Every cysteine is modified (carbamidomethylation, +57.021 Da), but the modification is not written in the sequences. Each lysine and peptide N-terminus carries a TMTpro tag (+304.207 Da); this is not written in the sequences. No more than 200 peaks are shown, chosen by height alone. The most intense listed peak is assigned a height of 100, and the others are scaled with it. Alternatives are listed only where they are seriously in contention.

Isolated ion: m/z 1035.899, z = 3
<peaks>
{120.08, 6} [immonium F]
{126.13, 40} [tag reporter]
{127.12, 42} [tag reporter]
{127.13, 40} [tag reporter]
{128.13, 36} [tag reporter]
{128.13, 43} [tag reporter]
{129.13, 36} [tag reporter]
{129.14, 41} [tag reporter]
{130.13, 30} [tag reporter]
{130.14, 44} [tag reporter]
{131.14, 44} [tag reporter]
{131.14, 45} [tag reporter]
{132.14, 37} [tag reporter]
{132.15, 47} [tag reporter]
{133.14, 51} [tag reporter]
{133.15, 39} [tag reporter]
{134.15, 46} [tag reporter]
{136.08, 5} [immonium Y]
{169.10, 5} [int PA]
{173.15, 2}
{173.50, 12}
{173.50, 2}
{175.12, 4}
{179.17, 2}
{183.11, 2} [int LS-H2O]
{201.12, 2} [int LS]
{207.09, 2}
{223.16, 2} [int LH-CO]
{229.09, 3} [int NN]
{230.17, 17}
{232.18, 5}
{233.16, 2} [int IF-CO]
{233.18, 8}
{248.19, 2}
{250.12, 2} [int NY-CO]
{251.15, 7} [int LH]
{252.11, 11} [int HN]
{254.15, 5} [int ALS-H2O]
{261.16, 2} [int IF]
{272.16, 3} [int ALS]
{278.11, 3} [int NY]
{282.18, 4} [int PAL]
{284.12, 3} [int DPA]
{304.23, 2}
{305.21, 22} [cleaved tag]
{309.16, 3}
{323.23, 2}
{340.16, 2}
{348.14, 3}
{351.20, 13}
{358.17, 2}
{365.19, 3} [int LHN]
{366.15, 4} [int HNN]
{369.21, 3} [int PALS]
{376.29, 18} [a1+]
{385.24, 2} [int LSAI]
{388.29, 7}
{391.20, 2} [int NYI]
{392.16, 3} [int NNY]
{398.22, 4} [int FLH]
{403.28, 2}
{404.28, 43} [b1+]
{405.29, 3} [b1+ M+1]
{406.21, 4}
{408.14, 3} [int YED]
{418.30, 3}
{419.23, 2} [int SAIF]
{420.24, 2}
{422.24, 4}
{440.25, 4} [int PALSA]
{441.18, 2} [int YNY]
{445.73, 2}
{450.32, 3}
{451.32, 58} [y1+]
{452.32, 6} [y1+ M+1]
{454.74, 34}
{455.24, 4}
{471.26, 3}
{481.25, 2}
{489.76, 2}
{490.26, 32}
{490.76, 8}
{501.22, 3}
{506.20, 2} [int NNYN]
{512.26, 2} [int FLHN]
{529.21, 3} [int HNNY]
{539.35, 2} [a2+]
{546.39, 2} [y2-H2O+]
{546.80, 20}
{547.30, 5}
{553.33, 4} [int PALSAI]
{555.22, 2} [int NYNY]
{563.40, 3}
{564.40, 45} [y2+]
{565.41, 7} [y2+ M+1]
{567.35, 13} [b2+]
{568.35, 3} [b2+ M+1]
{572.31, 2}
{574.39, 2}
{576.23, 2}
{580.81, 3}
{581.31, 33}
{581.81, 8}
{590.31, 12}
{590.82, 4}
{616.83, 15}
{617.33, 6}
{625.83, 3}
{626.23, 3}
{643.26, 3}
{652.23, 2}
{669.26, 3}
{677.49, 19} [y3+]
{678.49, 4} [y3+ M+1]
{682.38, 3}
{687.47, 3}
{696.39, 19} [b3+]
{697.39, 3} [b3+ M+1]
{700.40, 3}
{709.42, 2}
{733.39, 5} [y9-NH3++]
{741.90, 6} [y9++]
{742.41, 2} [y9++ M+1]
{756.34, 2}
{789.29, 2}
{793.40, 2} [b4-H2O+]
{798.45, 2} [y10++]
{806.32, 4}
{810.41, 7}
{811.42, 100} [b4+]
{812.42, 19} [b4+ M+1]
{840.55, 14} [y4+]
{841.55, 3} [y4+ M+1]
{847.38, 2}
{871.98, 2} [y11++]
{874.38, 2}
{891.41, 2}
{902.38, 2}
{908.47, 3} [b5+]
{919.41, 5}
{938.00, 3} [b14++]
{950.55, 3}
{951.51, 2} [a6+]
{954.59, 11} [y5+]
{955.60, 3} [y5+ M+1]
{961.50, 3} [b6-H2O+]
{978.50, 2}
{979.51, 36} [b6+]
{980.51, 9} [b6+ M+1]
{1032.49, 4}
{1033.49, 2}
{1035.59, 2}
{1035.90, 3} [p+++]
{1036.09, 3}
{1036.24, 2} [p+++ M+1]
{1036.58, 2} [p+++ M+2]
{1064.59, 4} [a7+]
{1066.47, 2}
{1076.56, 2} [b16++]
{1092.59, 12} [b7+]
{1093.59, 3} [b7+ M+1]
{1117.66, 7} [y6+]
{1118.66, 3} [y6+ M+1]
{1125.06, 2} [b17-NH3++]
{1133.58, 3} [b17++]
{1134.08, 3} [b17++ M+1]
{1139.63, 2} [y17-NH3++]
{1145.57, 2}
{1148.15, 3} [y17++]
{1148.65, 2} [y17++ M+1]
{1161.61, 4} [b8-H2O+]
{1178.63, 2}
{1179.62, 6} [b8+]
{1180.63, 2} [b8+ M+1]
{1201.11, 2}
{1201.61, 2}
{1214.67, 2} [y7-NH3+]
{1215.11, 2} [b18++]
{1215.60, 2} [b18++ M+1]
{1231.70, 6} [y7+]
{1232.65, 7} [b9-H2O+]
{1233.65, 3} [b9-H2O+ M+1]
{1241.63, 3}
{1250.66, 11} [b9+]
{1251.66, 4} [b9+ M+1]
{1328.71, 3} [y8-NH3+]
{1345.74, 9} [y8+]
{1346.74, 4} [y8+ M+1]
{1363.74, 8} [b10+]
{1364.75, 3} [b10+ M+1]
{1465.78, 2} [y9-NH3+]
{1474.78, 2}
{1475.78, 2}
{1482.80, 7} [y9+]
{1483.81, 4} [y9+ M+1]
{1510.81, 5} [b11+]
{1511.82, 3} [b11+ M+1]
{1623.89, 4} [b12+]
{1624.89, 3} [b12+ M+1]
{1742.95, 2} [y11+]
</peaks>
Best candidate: VYEDPALSAIFLHNNYNYILK
Conf.: very high
Formula: C134[13C]14H223N29[15N]4O39
Calculated monoisotopic mass: 3104.6832 Da
Explained intensity: 78%
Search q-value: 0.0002
Protein: Exocyst complex component 7 (Exoc7, O54922)
Order not fixed by the main ion series: none

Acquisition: The sample was obtained from Rattus norvegicus. Conditions of this sample: material: whole brain. Digest: trypsin. Instrument: Orbitrap Fusion (fragmentation by HCD).